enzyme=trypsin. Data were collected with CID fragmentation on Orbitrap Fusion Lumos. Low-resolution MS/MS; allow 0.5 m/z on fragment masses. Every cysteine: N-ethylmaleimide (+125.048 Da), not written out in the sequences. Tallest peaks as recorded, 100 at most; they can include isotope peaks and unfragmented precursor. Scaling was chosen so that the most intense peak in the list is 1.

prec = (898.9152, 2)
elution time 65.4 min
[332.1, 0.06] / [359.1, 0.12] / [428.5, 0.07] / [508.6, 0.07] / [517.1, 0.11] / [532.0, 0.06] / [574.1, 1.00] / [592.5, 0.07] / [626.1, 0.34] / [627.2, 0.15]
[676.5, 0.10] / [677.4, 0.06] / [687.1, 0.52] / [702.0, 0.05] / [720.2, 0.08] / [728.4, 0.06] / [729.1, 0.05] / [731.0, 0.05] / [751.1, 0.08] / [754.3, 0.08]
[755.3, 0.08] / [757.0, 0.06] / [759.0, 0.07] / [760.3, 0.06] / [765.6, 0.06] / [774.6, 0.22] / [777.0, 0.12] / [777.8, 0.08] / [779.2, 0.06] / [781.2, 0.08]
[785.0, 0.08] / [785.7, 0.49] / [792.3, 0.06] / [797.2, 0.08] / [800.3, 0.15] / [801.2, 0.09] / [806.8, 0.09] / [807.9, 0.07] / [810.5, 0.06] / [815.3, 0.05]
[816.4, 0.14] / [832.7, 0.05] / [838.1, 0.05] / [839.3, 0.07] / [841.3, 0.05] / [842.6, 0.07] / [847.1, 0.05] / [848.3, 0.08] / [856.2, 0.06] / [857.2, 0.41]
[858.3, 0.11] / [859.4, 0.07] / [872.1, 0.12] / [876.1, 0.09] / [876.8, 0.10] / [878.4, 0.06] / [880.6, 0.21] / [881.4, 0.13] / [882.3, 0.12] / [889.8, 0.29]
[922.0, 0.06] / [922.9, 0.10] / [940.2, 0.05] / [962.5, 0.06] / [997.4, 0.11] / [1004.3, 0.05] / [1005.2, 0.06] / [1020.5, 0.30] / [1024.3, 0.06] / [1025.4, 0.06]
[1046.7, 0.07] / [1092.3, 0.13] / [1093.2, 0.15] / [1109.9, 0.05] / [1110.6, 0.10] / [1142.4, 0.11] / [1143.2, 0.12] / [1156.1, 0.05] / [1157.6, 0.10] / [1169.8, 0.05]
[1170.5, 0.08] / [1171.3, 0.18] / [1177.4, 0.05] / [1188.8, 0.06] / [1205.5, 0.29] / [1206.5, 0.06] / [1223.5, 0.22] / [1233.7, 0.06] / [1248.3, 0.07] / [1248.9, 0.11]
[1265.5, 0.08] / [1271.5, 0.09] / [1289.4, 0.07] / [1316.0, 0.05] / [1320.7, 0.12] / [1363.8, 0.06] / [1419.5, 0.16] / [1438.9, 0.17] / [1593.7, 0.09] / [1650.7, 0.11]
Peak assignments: y4 332.1, y6 517.1, b5-NH3 532.0, y7 574.1, y8 687.1, b6-H2O 759.0, y15++ 774.6, b6 777.0, y9 800.3, y9 M+1 801.2, y16-H2O++ 816.4, y10-H2O 839.3, y10 857.2, y10 M+1 858.3, prec-H2O++ 889.8, b7 940.2, b8 997.4, y11 1020.5, b9-H2O 1092.3, b9-NH3 1093.2, b10 1223.5, y12 1248.3, y14 1419.5, b15 1593.7, b16 1650.7
Possible identities:
1) FTEGNCYGIIGANGAGK (0.99)
Mods: only the fixed ones | Chemical formula: C78H117N21O26S | Calculated monoisotopic mass: 1795.8199 Da | Matched intensity: 41% | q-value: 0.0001